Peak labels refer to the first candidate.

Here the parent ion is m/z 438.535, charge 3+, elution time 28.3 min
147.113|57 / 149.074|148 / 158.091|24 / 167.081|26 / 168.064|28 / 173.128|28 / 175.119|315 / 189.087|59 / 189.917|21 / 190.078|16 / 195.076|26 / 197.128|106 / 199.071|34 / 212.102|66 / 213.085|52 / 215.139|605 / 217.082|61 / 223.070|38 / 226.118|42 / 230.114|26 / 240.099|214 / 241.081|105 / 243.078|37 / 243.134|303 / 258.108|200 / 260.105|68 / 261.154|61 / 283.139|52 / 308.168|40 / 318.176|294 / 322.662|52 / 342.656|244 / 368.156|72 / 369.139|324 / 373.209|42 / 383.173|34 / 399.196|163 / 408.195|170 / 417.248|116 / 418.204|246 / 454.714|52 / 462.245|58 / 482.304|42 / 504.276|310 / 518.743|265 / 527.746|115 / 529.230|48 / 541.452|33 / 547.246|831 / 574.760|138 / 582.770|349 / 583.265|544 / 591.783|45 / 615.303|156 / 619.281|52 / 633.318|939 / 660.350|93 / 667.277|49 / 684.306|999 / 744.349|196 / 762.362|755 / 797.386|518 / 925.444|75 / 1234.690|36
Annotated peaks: {"y1-NH3": 158.09, "y1": 175.12, "int(QE-CO)": 230.11, "int(QE-H2O)": 240.10, "b2-NH3": 243.08, "int(QE)": 258.11, "b2": 260.11, "y5²⁺": 342.66, "y6²⁺": 399.20, "y3": 418.20, "y7-NH3²⁺": 454.71, "y8-H2O²⁺": 518.74, "y8²⁺": 527.75, "y4-H2O": 529.23, "y4": 547.25, "y9-H2O²⁺": 582.77, "y9-NH3²⁺": 583.27, "y9²⁺": 591.78, "y5-NH3": 667.28, "y5": 684.31, "y6": 797.39, "y7": 925.44}
Peptide: MQEQLHENER (confidence 99%)
Mods: none; Molecular formula: C52H84N18O20S; Matched intensity: 48%; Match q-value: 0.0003; Residues whose order the peaks leave open: N8-E9

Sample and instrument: Organism(s): Arabidopsis thaliana. The proteins had been digested by trypsin.